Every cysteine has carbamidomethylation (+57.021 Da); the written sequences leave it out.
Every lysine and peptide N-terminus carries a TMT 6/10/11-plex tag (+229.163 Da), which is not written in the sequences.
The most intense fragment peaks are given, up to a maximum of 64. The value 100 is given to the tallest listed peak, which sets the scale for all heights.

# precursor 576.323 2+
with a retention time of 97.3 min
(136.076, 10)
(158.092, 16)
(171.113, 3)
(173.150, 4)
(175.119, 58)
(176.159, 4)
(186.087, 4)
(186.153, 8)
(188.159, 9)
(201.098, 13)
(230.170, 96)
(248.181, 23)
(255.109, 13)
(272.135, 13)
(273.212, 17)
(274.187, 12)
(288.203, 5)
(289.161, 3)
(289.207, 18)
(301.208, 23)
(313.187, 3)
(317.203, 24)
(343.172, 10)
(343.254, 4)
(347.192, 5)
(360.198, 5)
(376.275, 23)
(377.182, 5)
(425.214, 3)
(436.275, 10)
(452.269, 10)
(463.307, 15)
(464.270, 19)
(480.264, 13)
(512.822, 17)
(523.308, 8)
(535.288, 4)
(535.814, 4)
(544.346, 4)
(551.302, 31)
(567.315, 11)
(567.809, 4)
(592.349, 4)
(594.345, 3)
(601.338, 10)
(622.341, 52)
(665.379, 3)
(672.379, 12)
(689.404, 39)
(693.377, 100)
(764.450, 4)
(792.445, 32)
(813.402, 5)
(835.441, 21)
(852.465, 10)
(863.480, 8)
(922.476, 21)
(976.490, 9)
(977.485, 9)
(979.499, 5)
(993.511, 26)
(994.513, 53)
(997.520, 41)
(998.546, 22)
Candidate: SYAAAVANR (0.99)
Mods: only the fixed ones
Formula: C47[13C]4H83N14[15N]O15
Calculated mass: 1150.6298 Da
Matched intensity: 55%
Bonds covered: 8 of 8
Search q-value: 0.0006
Protein's organism: Homo sapiens
Observed mass: 1150.631 Da
Residues whose order the peaks leave open: none
Assigned peaks:
(136.076, 10) <Imm-Y>
(158.092, 16) <y1-17>
(171.113, 3) <int(AV)>
(173.150, 4) <unknown>
(175.119, 58) <y1>
(176.159, 4) <unknown>
(186.087, 4) <int(AN)>
(186.153, 8) <unknown>
(188.159, 9) <unknown>
(201.098, 13) <unknown>
(230.170, 96) <whole tag>
(248.181, 23) <unknown>
(255.109, 13) <unknown>
(272.135, 13) <y2-17>
(273.212, 17) <unknown>
(274.187, 12) <unknown>
(288.203, 5) <unknown>
(289.161, 3) <y2>
(289.207, 18) <a1>
(301.208, 23) <unknown>
(313.187, 3) <int(AAAV)>
(317.203, 24) <b1>
(343.172, 10) <y3-17>
(343.254, 4) <unknown>
(347.192, 5) <unknown>
(360.198, 5) <y3>
(376.275, 23) <unknown>
(377.182, 5) <int(YAAA)>
(425.214, 3) <unknown>
(436.275, 10) <unknown>
(452.269, 10) <a2>
(463.307, 15) <unknown>
(464.270, 19) <unknown>
(480.264, 13) <b2>
(512.822, 17) <unknown>
(523.308, 8) <a3>
(535.288, 4) <unknown>
(535.814, 4) <unknown>
(544.346, 4) <unknown>
(551.302, 31) <b3>
(567.315, 11) <precursor-18(2+)>
(567.809, 4) <precursor-17(2+)>
(592.349, 4) <unknown>
(594.345, 3) <a4>
(601.338, 10) <y6>
(622.341, 52) <b4>
(665.379, 3) <a5>
(672.379, 12) <y7>
(689.404, 39) <unknown>
(693.377, 100) <b5>
(764.450, 4) <a6>
(792.445, 32) <b6>
(813.402, 5) <unknown>
(835.441, 21) <y8>
(852.465, 10) <unknown>
(863.480, 8) <b7>
(922.476, 21) <unknown>
(976.490, 9) <unknown>
(977.485, 9) <unknown>
(979.499, 5) <unknown>
(993.511, 26) <unknown>
(994.513, 53) <unknown>
(997.520, 41) <unknown>
(998.546, 22) <unknown>

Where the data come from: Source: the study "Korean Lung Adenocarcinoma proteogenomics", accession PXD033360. The material is from Homo sapiens. Sample details: material: lung tissue; clinical group: never-smoker lung adenocarcinoma without EGFR or ALK alteration; extract: tryptic peptides, high-pH reversed-phase fraction, global proteome; fraction: 15. The enzyme used for digestion was trypsin. The measurements used Q Exactive as the mass spectrometer and HCD for fragmentation.